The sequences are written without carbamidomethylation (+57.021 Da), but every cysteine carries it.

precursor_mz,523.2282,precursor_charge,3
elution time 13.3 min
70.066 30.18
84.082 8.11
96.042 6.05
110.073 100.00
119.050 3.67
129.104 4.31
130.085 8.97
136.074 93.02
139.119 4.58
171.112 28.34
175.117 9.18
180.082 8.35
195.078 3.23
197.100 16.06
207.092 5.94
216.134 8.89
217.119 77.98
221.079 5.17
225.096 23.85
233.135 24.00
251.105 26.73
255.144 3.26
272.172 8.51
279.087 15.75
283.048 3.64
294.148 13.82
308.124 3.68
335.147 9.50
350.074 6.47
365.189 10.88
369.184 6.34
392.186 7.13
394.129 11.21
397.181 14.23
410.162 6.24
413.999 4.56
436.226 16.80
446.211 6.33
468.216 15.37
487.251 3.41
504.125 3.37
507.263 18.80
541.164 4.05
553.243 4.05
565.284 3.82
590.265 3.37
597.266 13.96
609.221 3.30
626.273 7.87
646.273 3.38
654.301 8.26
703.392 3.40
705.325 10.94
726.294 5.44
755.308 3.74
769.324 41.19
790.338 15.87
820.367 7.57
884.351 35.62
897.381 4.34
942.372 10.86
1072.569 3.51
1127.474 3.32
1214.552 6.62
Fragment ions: {"y2 +PT": 217.12, "b2 +HS": 225.10, "b4 +TA": 397.18, "b5 +A": 468.22, "b6 +E": 597.27, "b7 +E": 726.29, "b9 +SE": 942.37, "a2": 197.10, "a4": 369.18, "immonium P": 70.07, "immonium H": 110.07}
Matches: {"HSTAAEESEHSANPT": 0.99}
PTMs: none
Chemical formula: C62H94N20O28
Theoretical neutral mass: 1566.6546 Da
Explained intensity: 35%
Bonds covered: 7 of 14
Species: Homo sapiens
Precursor neutral mass: 1566.663 Da
Residues whose order the peaks leave open: H1-S2, T3-A4, S8-E9, H10-N13, P14-T15

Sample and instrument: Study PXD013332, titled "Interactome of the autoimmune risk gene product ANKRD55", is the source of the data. The sample analysed here came from Homo sapiens. Experimental condition: strain: HEK293; material: cells; genotype: overexpression of FLAG-ANKRD55 isoform 001; extract: total protein extract, FLAG immunoprecipitate; method: nanoLC-MS/MS, LTQ Orbitrap XL, DDA CID. Cleaved with trypsin. The spectra were recorded with CID fragmentation.